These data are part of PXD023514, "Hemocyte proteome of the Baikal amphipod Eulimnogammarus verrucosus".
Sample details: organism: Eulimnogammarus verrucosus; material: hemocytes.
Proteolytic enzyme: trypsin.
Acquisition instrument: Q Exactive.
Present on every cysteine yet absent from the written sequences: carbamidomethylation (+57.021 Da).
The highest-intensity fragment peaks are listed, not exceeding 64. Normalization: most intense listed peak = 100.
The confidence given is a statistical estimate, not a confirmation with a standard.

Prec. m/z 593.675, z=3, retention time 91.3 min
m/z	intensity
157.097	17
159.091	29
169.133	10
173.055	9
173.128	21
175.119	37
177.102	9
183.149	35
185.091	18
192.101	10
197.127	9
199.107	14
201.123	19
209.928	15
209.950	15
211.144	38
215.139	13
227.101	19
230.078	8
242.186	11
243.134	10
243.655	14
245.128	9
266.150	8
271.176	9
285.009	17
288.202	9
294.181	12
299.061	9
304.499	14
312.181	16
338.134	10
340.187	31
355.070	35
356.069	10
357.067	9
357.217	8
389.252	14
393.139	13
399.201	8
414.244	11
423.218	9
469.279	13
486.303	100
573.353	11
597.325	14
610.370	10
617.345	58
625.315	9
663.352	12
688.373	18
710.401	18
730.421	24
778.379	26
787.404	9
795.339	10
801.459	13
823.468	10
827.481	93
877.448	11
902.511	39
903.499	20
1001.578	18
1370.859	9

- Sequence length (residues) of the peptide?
  The peptide is 15 residues long.

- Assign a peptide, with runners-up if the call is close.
  LKEPELLEPLMPTIR
Confidence: high

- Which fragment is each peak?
  175.119 (y1) | 242.186 (b2) | 243.655 (y4++) | 271.176 (y2-NH3) | 288.202 (y2) | 340.187 (internal PEL) | 389.252 (y3) | 414.244 (y7++) | 469.279 (y4-NH3) | 486.303 (y4) | 597.325 (b5) | 617.345 (y5) | 710.401 (b6) | 730.421 (y6) | 827.481 (y7)

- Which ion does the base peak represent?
  Peak at m/z 486.303, assigned y4: the last 4 residues (PTIR), charge 1+.